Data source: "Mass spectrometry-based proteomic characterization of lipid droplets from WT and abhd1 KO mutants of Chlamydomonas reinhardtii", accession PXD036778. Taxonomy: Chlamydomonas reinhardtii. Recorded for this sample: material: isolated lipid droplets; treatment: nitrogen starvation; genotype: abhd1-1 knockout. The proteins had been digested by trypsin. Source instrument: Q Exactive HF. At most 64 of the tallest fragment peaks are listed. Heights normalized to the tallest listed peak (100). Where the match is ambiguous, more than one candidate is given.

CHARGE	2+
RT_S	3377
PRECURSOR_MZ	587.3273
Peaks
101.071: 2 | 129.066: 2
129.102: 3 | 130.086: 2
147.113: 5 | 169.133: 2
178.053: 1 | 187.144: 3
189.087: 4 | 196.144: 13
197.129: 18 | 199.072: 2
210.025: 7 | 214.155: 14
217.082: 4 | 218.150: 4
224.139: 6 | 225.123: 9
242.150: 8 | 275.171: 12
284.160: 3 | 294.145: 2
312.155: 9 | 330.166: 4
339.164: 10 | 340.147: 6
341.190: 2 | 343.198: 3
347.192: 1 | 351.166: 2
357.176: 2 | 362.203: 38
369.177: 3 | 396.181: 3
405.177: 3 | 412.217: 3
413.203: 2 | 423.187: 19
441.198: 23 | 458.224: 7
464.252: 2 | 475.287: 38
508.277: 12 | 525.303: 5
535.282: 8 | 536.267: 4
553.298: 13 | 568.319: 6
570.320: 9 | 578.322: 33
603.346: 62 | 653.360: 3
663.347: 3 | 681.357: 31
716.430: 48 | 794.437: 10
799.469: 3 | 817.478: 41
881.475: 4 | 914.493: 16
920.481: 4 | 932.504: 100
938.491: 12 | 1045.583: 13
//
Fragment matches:
* 101.071 = a1+
* 129.066 = int(GA)
* 129.102 = y1-H2O+
* 130.086 = y1-NH3+
* 147.113 = y1+
* 189.087 = int(DT-CO)
* 199.072 = int(DT-H2O)
* 214.155 = a2+
* 217.082 = int(DT)
* 218.150 = y2+
* 224.139 = b2-H2O+
* 225.123 = b2-NH3+
* 242.150 = b2+
* 275.171 = y3+
* 312.155 = int(LDT-H2O)
* 330.166 = int(LDT)
* 339.164 = b3-H2O+
* 340.147 = b3-NH3+
* 343.198 = int(TIQ)
* 357.176 = b3+
* 362.203 = y4+
* 441.198 = b4-NH3+
* 458.224 = b4+
* 475.287 = y5+
* 553.298 = b5-H2O+
* 578.322 = precursor-H2O++
* 603.346 = y6+
* 681.357 = b6-H2O+
* 716.430 = y7+
* 794.437 = b7-H2O+
* 799.469 = y8-H2O+
* 817.478 = y8+
* 881.475 = b8-H2O+
* 914.493 = y9-H2O+
* 932.504 = y9+
* 938.491 = b9-H2O+
* 1045.583 = y10+
Leading candidate: QLDTIQLSGAK
Assignment confidence: very strong, 99%
Mods: none | Theoretical neutral mass: 1172.6401 Da | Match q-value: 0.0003 | From protein: Uncharacterized protein (CHLRE_03g196900v5, A8IWT7) | Position in protein: 209-219 | Organism: Chlamydomonas reinhardtii | Observed mass: 1172.640 Da